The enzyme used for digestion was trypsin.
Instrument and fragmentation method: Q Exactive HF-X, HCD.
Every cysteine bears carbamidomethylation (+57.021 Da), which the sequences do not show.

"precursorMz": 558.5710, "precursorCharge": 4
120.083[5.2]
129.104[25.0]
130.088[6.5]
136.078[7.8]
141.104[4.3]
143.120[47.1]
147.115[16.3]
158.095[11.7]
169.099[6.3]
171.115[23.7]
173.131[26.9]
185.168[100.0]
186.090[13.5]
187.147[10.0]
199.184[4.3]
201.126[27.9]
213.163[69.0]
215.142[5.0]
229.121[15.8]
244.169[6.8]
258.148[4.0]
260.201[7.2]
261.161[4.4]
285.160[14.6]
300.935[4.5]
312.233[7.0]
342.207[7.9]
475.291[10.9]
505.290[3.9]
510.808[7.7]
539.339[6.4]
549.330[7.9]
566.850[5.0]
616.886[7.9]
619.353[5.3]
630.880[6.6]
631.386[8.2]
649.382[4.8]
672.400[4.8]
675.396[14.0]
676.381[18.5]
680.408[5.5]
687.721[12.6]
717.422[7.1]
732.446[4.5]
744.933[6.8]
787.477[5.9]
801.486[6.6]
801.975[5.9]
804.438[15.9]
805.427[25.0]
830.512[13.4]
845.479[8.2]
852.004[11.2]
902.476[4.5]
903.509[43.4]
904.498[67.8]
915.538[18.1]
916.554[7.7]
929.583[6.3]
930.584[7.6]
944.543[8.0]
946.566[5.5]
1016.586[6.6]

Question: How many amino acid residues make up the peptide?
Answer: 19 residues.

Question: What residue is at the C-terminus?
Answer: Lysine [K].

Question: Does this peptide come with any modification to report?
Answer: No.

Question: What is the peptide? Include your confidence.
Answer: AVDDKTLEVQLERPITYIK
Probability correct: 99%

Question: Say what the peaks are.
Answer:
m/z 129.104: y1-18
m/z 130.088: y1-17
m/z 136.078: immonium Y
m/z 143.120: a2
m/z 147.115: y1
m/z 171.115: b2
m/z 258.148: a3
m/z 260.201: y2
m/z 342.207: int. LEV
m/z 566.850: y9^2
m/z 630.880: y10^2
m/z 631.386: y10^2 isotope
m/z 649.382: y16^3
m/z 680.408: y11^2
m/z 687.721: y17^3
m/z 717.422: y6-17
m/z 744.933: y12^2
m/z 801.486: y13^2
m/z 845.479: b15-18^2
m/z 852.004: y14^2

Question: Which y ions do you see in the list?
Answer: y1, y2, y9, y10, y11, y12, y13, y14, y16 and y17.

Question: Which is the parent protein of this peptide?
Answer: Peptide ABC transporter substrate-binding protein (CNY62_04075, A0A1D2L0Z2, Brochothrix thermosphacta), residues 168 to 186 (other genes whose proteins hold it: 1).

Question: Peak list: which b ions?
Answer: b2.

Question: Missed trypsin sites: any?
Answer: Yes, 1; the enzyme did not cut after K5.